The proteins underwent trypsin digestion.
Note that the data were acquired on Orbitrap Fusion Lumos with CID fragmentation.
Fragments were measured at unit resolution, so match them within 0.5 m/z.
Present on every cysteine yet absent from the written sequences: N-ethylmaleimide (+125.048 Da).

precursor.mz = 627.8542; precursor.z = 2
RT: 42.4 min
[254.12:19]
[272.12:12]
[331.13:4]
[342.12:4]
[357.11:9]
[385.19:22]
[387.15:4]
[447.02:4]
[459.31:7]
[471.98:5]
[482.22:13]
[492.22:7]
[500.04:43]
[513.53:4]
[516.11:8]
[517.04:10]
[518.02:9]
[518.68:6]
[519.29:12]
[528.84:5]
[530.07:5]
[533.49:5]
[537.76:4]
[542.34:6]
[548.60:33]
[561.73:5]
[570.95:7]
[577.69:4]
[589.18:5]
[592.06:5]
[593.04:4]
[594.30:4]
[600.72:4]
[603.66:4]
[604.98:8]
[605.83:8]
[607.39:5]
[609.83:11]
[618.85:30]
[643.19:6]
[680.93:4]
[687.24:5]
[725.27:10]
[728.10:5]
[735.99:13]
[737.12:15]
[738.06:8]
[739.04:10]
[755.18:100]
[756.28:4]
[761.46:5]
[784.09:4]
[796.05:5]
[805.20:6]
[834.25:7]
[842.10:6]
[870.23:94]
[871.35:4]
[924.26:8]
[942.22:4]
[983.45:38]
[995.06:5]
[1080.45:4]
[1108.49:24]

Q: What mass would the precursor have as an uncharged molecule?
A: 1253.694 Da, obtained as 2 × (m/z − 1.00728).

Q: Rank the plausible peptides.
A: ASILDPQAQAIK - 0.99

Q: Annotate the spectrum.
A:
- 254.12: b3-H2O
- 272.12: b3
- 331.13: y3
- 357.11: a4
- 385.19: b4
- 459.31: y4
- 482.22: b5-H2O
- 492.22: y9++
- 500.04: b5
- 530.07: y5
- 548.60: y10++
- 618.85: precursor-H2O++
- 725.27: b7
- 755.18: y7
- 756.28: y7 isotope
- 870.23: y8
- 871.35: y8 isotope
- 924.26: b9
- 983.45: y9
- 1080.45: a11
- 1108.49: b11

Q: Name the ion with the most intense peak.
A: m/z: 755.18 | Ion: y7 | Description: the last 7 residues (PQAQAIK), charge 1+

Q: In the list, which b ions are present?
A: b3, b4, b5, b7, b9 and b11.

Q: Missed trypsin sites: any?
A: Zero missed sites.